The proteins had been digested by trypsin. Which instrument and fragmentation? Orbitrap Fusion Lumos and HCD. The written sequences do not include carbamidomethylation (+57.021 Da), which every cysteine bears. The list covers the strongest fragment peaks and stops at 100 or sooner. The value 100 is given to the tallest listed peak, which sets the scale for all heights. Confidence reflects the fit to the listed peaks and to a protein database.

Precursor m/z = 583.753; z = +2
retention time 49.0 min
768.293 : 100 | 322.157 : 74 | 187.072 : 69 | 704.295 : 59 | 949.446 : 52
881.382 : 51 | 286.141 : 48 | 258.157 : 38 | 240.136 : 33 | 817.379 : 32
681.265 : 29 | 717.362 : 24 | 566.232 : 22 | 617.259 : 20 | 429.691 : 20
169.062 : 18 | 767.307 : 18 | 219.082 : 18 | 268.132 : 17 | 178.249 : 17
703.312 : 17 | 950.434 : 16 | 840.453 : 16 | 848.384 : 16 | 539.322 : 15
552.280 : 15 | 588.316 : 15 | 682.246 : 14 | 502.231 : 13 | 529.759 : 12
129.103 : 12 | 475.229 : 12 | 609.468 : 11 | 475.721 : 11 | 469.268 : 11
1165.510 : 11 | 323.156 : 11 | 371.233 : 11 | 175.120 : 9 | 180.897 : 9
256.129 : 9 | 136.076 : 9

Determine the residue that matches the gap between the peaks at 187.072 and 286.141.
gap=99.069; residue=valine (V); residue mass=99.068

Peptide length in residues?
Number of residues: 10.

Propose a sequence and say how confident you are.
EGVLSDEN(+0.98)M(+15.99)R, very high

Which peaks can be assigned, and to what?
175.120 y1
322.157 y2
566.232 y4
681.265 y5
768.293 y6
881.382 y7
187.072 b2
286.141 b3
258.157 y2-CH4SO
502.231 y4-CH4SO
617.259 y5-CH4SO
704.295 y6-CH4SO
817.379 y7-CH4SO
169.062 b2-H2O
268.132 b3-H2O

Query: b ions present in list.
b2 and b3.

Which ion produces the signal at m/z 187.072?
That peak, m/z 187.072, is b2: the first 2 residues (EG), charge 1+.